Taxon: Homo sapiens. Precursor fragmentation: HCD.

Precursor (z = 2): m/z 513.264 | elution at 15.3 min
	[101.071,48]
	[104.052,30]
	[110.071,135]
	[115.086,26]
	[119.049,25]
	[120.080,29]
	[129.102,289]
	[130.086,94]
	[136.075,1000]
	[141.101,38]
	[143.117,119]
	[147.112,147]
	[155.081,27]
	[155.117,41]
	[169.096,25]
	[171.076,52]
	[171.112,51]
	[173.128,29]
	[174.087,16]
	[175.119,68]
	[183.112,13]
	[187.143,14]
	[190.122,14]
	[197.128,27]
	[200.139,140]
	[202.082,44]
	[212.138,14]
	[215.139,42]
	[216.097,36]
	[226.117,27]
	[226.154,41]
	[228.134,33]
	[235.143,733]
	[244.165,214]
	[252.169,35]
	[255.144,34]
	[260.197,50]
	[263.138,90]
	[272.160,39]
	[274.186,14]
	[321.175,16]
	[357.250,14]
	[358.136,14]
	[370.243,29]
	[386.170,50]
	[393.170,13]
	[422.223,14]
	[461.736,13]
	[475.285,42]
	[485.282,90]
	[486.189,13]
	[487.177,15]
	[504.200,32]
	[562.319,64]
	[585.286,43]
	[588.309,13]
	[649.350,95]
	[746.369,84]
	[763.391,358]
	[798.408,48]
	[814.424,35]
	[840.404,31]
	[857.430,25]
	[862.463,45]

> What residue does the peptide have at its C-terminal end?
It is lysine (K).

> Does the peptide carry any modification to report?
No reportable modification.

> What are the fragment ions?
101.071: imm Q
129.102: y1-H2O
130.086: y1-NH3
136.075: imm Y
147.112: y1
174.087: NS-CO internal
202.082: NS internal
216.097: SQ internal
235.143: a2
260.197: y2
263.138: b2
370.243: y3-H2O
475.285: y4
562.319: y5
649.350: y6
746.369: y7-NH3
763.391: y7
862.463: y8

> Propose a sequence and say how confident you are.
YVNSSSQIK
Confidence: confident